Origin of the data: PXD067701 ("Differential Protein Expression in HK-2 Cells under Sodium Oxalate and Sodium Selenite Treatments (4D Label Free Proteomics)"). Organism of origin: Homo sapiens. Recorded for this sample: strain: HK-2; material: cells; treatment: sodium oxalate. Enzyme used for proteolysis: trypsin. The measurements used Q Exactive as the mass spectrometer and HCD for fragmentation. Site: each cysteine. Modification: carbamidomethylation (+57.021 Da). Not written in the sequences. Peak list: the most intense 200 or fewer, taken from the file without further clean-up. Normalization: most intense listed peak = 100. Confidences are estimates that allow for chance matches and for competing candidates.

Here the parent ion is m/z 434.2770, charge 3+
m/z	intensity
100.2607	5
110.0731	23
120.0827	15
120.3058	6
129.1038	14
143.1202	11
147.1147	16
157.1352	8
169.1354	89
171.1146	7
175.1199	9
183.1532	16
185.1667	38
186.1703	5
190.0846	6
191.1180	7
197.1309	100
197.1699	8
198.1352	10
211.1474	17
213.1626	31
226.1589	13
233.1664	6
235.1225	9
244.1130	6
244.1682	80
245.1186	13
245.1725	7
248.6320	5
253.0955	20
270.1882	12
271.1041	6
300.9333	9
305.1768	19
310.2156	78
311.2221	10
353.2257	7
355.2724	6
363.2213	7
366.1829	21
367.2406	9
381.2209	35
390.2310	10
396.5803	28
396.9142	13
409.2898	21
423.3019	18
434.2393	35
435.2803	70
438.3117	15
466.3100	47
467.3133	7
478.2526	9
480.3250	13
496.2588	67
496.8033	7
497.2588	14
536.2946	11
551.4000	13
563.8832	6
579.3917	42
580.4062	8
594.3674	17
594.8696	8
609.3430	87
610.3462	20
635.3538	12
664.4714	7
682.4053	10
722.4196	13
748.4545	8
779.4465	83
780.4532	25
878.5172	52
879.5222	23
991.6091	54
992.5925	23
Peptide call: IPVLVGLLDHPK (confidence 99%)
PTMs: none; Precursor mass error: +13.6 ppm; Share of listed intensity explained: 78%; Cleavages seen: 11 of 11; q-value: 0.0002; Taxon: Homo sapiens; Specificity: one end was not made by the enzyme
Fragment assignments: Imm-H 110.0731, y1-H2O 129.1038, int. GL-CO 143.1202, y1 147.1147, int. PV-CO 169.1354, int. GL 171.1146, a2 183.1532, int. VL-CO 185.1667, int. VL-CO iso1 186.1703, y3++ 191.1180, int. PV 197.1309, int. PV iso1 198.1352, b2 211.1474, int. VL 213.1626, y2-H2O 226.1589, int. HP 235.1225, y2 244.1682, y2 iso1 245.1725, y4++ 248.6320, int. DH 253.0955, y5++ 305.1768, b3 310.2156, b3 iso1 311.2221, int. LDH 366.1829, y7-H2O++ 381.2209, y7++ 390.2310, y11+++ 396.5803, y11+++ iso1 396.9142, b4 423.3019, int. PVLVG 466.3100, int. PVLVG iso1 467.3133, y4-H2O 478.2526, y4 496.2588, y4 iso1 497.2588, a6 551.4000, b6 579.3917, y11++ 594.3674, y11++ iso1 594.8696, y5 609.3430, y5 iso1 610.3462, y6 722.4196, y7 779.4465, y7 iso1 780.4532, y8 878.5172, y8 iso1 879.5222, y9 991.6091